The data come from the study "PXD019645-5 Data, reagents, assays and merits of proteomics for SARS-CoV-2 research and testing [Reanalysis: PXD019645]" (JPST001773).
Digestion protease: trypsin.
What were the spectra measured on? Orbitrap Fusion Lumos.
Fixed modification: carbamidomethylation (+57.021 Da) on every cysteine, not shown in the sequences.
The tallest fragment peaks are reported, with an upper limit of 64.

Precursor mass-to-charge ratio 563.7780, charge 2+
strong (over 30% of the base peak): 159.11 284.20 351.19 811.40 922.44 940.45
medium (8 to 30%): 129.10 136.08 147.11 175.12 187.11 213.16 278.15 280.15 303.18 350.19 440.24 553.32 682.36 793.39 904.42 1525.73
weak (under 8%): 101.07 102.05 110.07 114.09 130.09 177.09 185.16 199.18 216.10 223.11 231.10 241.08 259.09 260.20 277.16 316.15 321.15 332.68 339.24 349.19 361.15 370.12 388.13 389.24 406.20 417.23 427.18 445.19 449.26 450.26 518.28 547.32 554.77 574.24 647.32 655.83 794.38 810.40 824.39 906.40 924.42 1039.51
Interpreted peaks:
175.12 y(1)
303.18 y(2)
440.24 y(3)
553.32 y(4)
277.16 y(4)++
682.36 y(5)
811.40 y(6)
406.20 y(6)++
940.45 y(7)
1039.51 y(8)
187.11 b(2)
316.15 b(3)
445.19 b(4)
574.24 b(5)
332.68 y(5)-H2O++
793.39 y(6)-H2O
794.38 y(6)-NH3
922.44 y(7)-H2O
427.18 b(4)-H2O
159.11 a(2)
554.77 precursor-H2O++
231.10 internal EE-CO
241.08 internal EE-H2O
259.09 internal EE
370.12 internal EEE-H2O
388.13 internal EEE
101.07 imm(Q)
102.05 imm(E)
110.07 imm(H)
Best candidate: SVEEELHQR [99%]
Modifications: none; Elemental formula: C46H75N15O18; Calculated monoisotopic mass: 1125.5415 Da; Share of listed intensity explained: 59%; Measured neutral mass: 1125.541 Da; Residues whose order the peaks leave open: none